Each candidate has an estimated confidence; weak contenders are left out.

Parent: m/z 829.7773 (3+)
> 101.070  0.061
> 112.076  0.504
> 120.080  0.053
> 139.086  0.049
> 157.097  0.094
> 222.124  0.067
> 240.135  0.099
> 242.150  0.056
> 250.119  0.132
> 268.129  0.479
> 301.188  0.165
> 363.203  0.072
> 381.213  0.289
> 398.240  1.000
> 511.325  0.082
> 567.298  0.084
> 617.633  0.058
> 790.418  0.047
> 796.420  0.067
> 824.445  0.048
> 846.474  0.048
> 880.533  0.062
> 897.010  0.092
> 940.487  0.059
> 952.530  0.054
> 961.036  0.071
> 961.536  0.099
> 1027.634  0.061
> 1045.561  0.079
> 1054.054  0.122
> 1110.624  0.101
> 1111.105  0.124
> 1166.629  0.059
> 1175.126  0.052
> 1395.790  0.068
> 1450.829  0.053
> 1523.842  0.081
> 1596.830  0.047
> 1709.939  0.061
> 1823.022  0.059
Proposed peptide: (+42.01)-PQLWQTIQTQGHFQLQLPPGK
Confidence: strong, 90%
Monoisotopic mass: 2486.3070 Da; Share of listed intensity explained: 72%; Cleavages seen: 8 of 20; Organism: Homo sapiens; Residues the ladder does not order: P1-Q2, Q5-T6, I7-F13, Q14-Q16, P19-K21
Fragment ions:
398.240 y4
112.076 a1
268.129 b2
381.213 b3
301.188 y3
250.119 b2-H2O
1054.054 y18^2
240.135 a2
961.536 y17^2 13C
567.298 b4
511.325 y5
1045.561 b17^2
363.203 b3-H2O
961.036 y17^2
880.533 y8
101.070 imm. Q
242.150 int QL
120.080 imm. F
846.474 y15^2

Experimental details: The material is from Homo sapiens. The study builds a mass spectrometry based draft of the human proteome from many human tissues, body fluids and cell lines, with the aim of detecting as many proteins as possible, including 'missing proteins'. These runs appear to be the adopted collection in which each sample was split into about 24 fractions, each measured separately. Digestion enzyme: trypsin. Fragmentation technique: HCD.